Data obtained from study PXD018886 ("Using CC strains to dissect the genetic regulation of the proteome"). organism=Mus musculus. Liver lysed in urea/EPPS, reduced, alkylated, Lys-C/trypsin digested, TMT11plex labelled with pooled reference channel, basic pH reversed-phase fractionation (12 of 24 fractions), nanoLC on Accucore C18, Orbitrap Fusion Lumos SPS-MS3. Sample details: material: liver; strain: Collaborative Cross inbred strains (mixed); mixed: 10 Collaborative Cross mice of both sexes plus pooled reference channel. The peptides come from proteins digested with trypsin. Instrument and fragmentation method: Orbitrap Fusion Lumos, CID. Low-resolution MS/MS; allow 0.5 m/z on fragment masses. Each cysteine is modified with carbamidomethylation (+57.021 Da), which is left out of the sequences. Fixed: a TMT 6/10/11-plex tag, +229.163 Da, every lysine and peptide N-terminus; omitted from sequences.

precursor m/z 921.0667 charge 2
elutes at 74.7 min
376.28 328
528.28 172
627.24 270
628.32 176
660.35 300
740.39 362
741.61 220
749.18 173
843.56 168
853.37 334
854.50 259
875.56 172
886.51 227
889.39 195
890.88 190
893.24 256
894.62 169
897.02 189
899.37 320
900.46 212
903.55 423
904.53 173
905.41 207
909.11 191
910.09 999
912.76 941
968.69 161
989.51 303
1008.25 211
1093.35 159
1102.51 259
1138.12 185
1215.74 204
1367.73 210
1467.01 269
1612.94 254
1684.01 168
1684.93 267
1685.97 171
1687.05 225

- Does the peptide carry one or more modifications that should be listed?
  None to report.

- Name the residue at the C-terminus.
  K, that is, lysine.

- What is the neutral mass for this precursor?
  Mass (neutral) 1840.119 Da, computed as (m/z − 1.00728) × 2.

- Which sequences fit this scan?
  PSNVLINTLGQVK [99%]

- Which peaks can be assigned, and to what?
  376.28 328 [y1+]
528.28 172 [b3+]
627.24 270 [b4+]
628.32 176 [n/a]
660.35 300 [y4+]
740.39 362 [b5+]
741.61 220 [n/a]
749.18 173 [n/a]
843.56 168 [n/a]
853.37 334 [b6+]
854.50 259 [n/a]
875.56 172 [n/a]
886.51 227 [n/a]
889.39 195 [n/a]
890.88 190 [n/a]
893.24 256 [n/a]
894.62 169 [n/a]
897.02 189 [n/a]
899.37 320 [n/a]
900.46 212 [n/a]
903.55 423 [n/a]
904.53 173 [n/a]
905.41 207 [n/a]
909.11 191 [n/a]
910.09 999 [n/a]
912.76 941 [n/a]
968.69 161 [n/a]
989.51 303 [n/a]
1008.25 211 [n/a]
1093.35 159 [n/a]
1102.51 259 [n/a]
1138.12 185 [n/a]
1215.74 204 [n/a]
1367.73 210 [n/a]
1467.01 269 [n/a]
1612.94 254 [n/a]
1684.01 168 [n/a]
1684.93 267 [n/a]
1685.97 171 [n/a]
1687.05 225 [n/a]

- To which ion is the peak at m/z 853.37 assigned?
  The m/z 853.37 peak is b6+, meaning the first 6 residues (PSNVLI), charge 1+.

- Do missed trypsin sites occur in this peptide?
  It has none.